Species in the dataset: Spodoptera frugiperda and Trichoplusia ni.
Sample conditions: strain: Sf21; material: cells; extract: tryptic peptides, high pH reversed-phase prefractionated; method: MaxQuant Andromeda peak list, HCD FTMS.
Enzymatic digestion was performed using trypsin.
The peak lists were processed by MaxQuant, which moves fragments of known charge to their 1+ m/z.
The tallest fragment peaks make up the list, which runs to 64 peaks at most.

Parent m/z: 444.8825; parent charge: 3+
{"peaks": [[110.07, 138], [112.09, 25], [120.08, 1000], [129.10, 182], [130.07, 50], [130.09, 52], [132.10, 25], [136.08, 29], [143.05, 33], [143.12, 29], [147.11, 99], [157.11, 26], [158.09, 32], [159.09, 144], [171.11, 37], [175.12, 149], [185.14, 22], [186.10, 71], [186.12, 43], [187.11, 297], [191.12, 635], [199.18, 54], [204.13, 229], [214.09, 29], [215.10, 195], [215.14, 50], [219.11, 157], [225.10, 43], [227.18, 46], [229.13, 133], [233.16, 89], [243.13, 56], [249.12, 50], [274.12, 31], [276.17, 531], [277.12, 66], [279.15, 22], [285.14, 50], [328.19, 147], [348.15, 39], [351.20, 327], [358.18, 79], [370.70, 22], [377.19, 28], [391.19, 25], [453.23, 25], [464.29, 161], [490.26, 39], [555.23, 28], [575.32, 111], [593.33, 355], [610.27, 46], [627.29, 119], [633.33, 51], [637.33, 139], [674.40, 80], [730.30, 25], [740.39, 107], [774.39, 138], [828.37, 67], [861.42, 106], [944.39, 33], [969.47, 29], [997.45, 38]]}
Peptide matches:
- LGDWSHFVDTR (99%)
Chemical formula: C60H85N17O18
Calculated mass: 1331.6258 Da
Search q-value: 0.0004
Observed mass: 1331.626 Da
Ion assignments: 110.07 = imm H, 112.09 = imm R-NH3, 120.08 = imm F, 143.12 = a2, 157.11 = y1-H2O, 158.09 = y1-NH3, 159.09 = imm W, 171.11 = b2, 175.12 = y1, 276.17 = y2, 391.19 = y3, 490.26 = y4, 637.33 = y5, 774.39 = y6, 861.42 = y7